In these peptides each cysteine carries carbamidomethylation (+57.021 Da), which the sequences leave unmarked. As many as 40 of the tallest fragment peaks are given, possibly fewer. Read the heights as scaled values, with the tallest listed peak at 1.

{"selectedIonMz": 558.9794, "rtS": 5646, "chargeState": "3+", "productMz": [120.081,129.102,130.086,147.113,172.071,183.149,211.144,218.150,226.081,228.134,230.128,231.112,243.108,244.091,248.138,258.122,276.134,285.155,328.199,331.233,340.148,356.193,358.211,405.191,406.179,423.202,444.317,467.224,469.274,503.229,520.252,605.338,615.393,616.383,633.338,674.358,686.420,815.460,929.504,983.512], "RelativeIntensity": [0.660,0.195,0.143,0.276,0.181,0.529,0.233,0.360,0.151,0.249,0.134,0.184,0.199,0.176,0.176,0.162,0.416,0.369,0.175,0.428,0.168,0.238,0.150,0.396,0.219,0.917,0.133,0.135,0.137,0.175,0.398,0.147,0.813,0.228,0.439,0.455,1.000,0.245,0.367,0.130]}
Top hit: QFFPILNEAGNILAK, near certain
Chemical formula: C79H123N19O21 | Intensity explained: 78% | Bonds covered: 11 of 14 | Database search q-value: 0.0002
Identified fragments: immonium F = 120.081, y1-H2O = 129.102, y1-NH3 = 130.086, y1 = 147.113, int. GN = 172.071, int. PI-CO = 183.149, int. PI = 211.144, y2 = 218.150, int. NE-H2O = 226.081, int. LN = 228.134, int. AGN = 243.108, int. NE = 244.091, a2 = 248.138, b2-H2O = 258.122, b2 = 276.134, int. GNI = 285.155, y3 = 331.233, int. AGNI = 356.193, int. FPI = 358.211, b3-H2O = 405.191, b3-NH3 = 406.179, b3 = 423.202, y4 = 444.317, b4-NH3 = 503.229, b4 = 520.252, b5 = 633.338, y7 = 686.420, y8 = 815.460, y9 = 929.504

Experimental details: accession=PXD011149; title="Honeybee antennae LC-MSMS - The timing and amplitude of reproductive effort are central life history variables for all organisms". Organism(s): Apis mellifera. Proteins were proteolysed with trypsin. MS/MS acquired on Q Exactive.